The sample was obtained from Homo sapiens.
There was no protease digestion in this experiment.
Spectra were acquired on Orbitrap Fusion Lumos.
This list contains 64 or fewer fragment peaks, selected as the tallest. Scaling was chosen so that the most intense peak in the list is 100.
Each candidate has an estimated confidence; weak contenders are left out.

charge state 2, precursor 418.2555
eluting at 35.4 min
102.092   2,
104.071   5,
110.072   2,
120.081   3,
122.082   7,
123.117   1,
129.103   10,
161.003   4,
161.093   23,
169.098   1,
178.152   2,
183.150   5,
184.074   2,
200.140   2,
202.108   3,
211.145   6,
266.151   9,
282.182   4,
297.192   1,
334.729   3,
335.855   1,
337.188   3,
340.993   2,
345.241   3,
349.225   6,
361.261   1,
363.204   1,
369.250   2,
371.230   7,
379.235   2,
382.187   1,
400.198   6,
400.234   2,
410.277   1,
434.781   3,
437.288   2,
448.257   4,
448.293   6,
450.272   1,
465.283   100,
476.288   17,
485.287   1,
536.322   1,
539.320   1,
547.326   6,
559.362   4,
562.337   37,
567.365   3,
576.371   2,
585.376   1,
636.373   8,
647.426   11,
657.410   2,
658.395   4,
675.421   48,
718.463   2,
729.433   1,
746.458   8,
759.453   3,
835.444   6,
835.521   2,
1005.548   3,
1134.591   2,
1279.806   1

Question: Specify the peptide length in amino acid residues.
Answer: Residues: 9.

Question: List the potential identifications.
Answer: {"KAPPAPLAA": 0.99}

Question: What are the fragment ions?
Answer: 465.283 = b5, 675.421 = b7, 562.337 = b6, 161.093 = y2, 476.288 = int PPAPL, 647.426 = a7, 266.151 = int APP, 636.373 = y7, 746.458 = b8, 371.230 = y4, 547.326 = int PPAPLA, 211.145 = int PL, 183.150 = int PL-CO, 282.182 = int APL, 448.257 = b5-NH3, 658.395 = b7-NH3, 337.188 = int APPA, 437.288 = a5, 200.140 = b2, 379.235 = int PAPL, 718.463 = a8, 657.410 = b7-H2O, 169.098 = int AP, 297.192 = b3, 539.320 = y6, 363.204 = int PPAP, 729.433 = b8-NH3, 450.272 = int PAPLA

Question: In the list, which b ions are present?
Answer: b2, b3, b5, b6, b7 and b8.

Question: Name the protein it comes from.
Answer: Inner nuclear membrane protein Man1 (LEMD3, Q9Y2U8), residues 171 to 179.

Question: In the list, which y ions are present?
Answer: y2, y4, y6 and y7.

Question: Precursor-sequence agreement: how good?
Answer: Compared with the calculated m/z (418.2554), the error amounts to +0.1 ppm.